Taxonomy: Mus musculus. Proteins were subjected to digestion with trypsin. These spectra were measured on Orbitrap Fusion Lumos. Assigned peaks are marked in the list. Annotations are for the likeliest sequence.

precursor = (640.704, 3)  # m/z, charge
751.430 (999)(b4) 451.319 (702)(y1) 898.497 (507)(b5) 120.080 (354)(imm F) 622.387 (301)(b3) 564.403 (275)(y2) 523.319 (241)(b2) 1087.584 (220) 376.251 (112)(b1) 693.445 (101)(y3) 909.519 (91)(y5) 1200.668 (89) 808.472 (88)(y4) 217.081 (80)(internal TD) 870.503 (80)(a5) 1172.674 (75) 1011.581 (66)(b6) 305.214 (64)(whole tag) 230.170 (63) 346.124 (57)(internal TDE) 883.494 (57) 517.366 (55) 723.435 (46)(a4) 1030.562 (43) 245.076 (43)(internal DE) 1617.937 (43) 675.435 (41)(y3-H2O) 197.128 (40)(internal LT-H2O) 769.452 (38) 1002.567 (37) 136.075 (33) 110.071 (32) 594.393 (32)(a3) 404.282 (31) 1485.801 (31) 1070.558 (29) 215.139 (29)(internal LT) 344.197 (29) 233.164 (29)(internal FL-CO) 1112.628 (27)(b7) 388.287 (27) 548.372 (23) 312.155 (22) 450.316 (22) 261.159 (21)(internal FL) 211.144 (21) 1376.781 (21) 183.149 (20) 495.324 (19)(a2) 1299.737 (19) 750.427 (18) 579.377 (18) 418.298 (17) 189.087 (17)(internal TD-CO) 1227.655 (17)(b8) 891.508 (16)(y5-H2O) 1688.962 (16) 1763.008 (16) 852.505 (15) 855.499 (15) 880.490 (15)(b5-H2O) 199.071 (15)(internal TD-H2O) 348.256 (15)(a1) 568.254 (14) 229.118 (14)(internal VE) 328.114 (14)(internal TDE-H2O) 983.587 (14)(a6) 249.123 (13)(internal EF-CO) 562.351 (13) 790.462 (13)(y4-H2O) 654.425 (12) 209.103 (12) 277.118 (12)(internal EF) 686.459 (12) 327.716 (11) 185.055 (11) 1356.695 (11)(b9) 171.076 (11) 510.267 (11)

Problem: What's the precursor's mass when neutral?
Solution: 1919.090 Da [(m/z − 1.00728) × 3].

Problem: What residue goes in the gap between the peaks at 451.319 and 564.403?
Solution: For a gap of 113.084, the match is leucine or isoleucine (L/I), with residue mass 113.084.

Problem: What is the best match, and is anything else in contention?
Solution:
1. [TMTpro]-AFVEFLTDEIK[TMTpro] (almost certain)

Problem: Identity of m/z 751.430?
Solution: m/z 751.430 is b4: the first 4 residues (AFVE), charge 1+.

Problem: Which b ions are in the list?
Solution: b1, b2, b3, b4, b5, b6, b7, b8 and b9.

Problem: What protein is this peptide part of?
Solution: Complement component 1 Q subcomponent-binding protein, mitochondrial (C1qbp, O35658), residues 78 to 88.

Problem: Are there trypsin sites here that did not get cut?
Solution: No.